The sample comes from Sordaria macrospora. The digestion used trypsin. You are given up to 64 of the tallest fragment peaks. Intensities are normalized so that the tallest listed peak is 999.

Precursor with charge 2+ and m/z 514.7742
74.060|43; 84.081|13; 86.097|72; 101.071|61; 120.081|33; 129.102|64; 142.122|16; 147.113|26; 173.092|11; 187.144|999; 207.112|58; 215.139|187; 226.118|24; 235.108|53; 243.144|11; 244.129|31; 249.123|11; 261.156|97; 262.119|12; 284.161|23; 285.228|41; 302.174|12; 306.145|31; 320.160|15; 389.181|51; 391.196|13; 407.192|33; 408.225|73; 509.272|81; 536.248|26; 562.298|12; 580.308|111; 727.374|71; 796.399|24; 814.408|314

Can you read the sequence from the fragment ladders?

Precursor m/z 514.7742, charge 2+, neutral mass 1027.534 Da.

The y-ion series, read from the C-terminus, with a start of 19.018 (water plus a proton):
y1 147.113: +128.095 = K
y2 261.156: +114.043 = N
y3 408.225: +147.069 = F
y4 509.272: +101.047 = T
y5 580.308: +71.036 = A
y6 727.374: +147.066 = F
y7 814.408: +87.034 = S
What is left from the last y ion to MH+: 214.13 = a gap (could be L/I + T, in either order)

Start at 1.007 (a proton) and follow the b series from the N-terminus:
b2 215.139: +214.132 = a gap (could be L/I + T, in either order)
b3 302.174: +87.035 = S

Together the steps give <gap 214.132>SFATFNK, with each open stretch written as its mass.

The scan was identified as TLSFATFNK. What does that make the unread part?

214.132 = TL (calculated 214.132)
Its calculated mass is 1027.534 Da, and the precursor gives 1027.534.

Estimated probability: 99%
What each peak is:
| m/z | ion |
|---|---|
| 147.11 | y_1 |
| 261.16 | y_2 |
| 408.23 | y_3 |
| 509.27 | y_4 |
| 580.31 | y_5 |
| 727.37 | y_6 |
| 814.41 | y_7 |
| 215.14 | b_2 |
| 302.17 | b_3 |
| 129.10 | y_1-H2O |
| 243.14 | y_2-H2O |
| 244.13 | y_2-NH3 |
| 391.20 | y_3-NH3 |
| 562.30 | y_5-H2O |
| 796.40 | y_7-H2O |
| 284.16 | b_3-H2O |
| 74.06 | a_1 |
| 187.14 | a_2 |
| 173.09 | internal AT |
| 207.11 | internal SF-CO |
| 235.11 | internal SF |
| 249.12 | internal TF |
| 262.12 | internal FN |
| 306.15 | internal SFA |
| 320.16 | internal FAT |
| 407.19 | internal SFAT |
| 84.08 | immonium K-NH3 |
| 86.10 | immonium L/I |
| 120.08 | immonium F |